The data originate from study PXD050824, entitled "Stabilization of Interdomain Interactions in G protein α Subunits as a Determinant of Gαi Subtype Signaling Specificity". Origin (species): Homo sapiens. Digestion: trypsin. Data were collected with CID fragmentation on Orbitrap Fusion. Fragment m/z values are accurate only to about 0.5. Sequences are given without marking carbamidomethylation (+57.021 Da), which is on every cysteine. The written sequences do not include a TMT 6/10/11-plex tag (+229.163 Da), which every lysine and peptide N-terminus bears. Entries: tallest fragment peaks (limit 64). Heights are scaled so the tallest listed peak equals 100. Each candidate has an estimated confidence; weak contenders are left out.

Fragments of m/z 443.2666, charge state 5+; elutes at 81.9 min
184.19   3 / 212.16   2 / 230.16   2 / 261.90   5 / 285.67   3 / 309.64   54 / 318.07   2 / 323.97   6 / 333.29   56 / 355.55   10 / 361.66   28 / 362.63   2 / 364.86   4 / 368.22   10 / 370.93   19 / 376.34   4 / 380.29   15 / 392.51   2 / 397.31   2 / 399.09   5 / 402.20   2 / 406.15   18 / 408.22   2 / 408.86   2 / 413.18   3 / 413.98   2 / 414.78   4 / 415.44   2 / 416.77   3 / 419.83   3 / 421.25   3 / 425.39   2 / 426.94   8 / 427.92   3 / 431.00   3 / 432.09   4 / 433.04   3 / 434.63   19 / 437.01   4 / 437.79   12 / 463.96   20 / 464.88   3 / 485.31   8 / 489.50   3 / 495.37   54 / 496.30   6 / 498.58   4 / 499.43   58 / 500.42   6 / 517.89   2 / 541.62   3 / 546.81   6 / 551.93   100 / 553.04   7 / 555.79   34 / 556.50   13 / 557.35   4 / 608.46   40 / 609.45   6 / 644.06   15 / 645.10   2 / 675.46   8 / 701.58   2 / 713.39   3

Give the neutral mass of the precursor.
A neutral mass of 2211.297 Da follows from (m/z − 1.00728) × 5.

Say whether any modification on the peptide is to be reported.
The answer is no.

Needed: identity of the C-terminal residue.
Lysine, i.e. K.

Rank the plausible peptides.
KSHDAIIDDLNRK
Estimated confidence: 0.99

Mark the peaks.
376.34  y1 +K
380.29  y4++ +LNR
437.79  y5++ +D
495.37  y6++ +D
551.93  y7++ +I
368.22  y7+++
608.46  y8++ +I
644.06  y9++ +A
463.96  b4++
499.43  b5++ +A
555.79  b6++ +I
370.93  b6+++
485.31  b9+++ +IDD
406.15  y8+++ or b3++

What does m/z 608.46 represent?
m/z 608.46, ion y8++, the last 8 residues (IIDDLNRK), charge 2+.

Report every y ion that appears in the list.
y1, y4, y5, y6, y7, y8 and y9.

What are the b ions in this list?
b4, b5, b6 and b9.

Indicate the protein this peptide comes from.
Uveal autoantigen with coiled-coil domains and ankyrin repeats (UACA, Q9BZF9), residues 755 to 767.